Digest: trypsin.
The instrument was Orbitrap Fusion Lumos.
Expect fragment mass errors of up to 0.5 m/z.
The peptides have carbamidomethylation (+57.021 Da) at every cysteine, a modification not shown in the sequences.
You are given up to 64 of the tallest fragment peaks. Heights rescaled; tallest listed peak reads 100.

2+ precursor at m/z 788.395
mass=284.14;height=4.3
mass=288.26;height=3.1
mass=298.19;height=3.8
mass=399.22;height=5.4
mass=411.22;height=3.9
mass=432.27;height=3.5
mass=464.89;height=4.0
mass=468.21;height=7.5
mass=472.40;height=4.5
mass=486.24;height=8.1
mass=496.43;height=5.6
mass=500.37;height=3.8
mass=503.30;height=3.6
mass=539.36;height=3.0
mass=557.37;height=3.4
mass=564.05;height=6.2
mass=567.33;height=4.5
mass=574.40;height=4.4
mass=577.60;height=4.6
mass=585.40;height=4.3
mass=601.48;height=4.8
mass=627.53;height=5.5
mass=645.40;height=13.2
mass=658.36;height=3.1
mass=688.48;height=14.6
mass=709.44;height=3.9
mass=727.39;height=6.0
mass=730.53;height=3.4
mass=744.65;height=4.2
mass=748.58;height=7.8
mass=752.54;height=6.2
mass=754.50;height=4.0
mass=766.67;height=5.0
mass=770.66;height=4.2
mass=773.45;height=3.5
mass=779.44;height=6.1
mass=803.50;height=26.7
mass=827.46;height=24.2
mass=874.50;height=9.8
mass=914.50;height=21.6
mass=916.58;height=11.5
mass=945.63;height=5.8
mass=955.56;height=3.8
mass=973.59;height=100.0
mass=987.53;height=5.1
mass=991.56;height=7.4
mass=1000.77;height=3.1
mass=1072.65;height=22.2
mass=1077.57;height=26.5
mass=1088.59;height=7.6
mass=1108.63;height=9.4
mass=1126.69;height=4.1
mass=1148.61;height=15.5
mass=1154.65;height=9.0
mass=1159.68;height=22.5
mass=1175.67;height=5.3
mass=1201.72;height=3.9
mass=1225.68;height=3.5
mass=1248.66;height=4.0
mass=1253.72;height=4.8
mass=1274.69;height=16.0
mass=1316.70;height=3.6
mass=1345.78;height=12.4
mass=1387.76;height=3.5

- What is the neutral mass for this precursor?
  By the relation M = (m/z − 1.00728) × 2, M is 1574.775 Da.

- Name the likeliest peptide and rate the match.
  ETADSVGIDSELALR
Conf.: 0.99

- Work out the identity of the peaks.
  b3-H2O 284.14; y2 288.26; b4-H2O 399.22; y4 472.40; b5-H2O 486.24; b6-H2O 585.40; y5 601.48; y6 688.48; b8 773.45; parent-H2O++ 779.44; y7 803.50; y8 916.58; y9-H2O 955.56; y9 973.59; y10 1072.65; y11 1159.68; y12 1274.69; y13 1345.78

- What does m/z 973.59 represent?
  The peak at m/z 973.59 belongs to y9, i.e. the last 9 residues (GIDSELALR), charge 1+.

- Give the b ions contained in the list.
  b8.

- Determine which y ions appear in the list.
  y2, y4, y5, y6, y7, y8, y9, y10, y11, y12 and y13.

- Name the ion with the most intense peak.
  The ion y9 gives the peak at m/z 973.59; it corresponds to the last 9 residues (GIDSELALR), charge 1+.